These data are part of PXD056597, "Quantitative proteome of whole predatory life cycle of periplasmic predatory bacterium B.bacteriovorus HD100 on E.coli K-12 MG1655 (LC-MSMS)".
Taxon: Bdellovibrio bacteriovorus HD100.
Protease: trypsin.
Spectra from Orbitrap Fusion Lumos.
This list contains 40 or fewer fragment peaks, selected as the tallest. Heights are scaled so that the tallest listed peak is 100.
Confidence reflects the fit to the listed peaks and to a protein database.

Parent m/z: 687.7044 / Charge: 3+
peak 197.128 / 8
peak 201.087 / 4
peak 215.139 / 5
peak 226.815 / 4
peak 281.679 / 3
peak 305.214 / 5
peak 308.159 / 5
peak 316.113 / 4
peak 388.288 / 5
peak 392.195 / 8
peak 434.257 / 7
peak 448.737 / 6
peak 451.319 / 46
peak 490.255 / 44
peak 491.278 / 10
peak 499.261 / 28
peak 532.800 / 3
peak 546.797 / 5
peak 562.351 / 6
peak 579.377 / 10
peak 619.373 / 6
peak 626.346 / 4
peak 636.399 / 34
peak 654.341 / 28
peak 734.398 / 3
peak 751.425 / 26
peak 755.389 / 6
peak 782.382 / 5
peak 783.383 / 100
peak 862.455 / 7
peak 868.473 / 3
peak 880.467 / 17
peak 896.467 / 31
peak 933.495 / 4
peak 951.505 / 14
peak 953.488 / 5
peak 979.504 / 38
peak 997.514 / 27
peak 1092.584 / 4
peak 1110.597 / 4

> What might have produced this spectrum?
1. [TMTpro]-EGYEITLAEDGQK[TMTpro] (prob. 99%)

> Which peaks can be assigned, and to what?
783.383 -> b4 | 451.319 -> y1 | 979.504 -> b6-H2O | 636.399 -> y3 | 896.467 -> b5 | 654.341 -> b3 | 997.514 -> b6 | 751.425 -> y4 | 880.467 -> y5 | 951.505 -> y6 | 491.278 -> b2 | 579.377 -> y2 | 197.128 -> internal IT-H2O | 862.455 -> y5-H2O | 434.257 -> b1 | 755.389 -> a4 | 562.351 -> y2-NH3 | 619.373 -> y3-NH3 | 215.139 -> internal IT | 305.214 -> cleaved tag | 201.087 -> internal AE | 1110.597 -> b7 | 316.113 -> internal AED | 626.346 -> a3 | 933.495 -> y6-H2O | 1092.584 -> b7-H2O | 532.800 -> y7²⁺ | 734.398 -> y4-NH3 | 868.473 -> a5 | 281.679 -> y2-NH3²⁺

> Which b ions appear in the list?
b1, b2, b3, b4, b5, b6 and b7.

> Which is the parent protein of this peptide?
Regulator protein pilR (pilR, Q6MMW0), residues 25 to 37.

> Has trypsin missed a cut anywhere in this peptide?
No missed cleavages.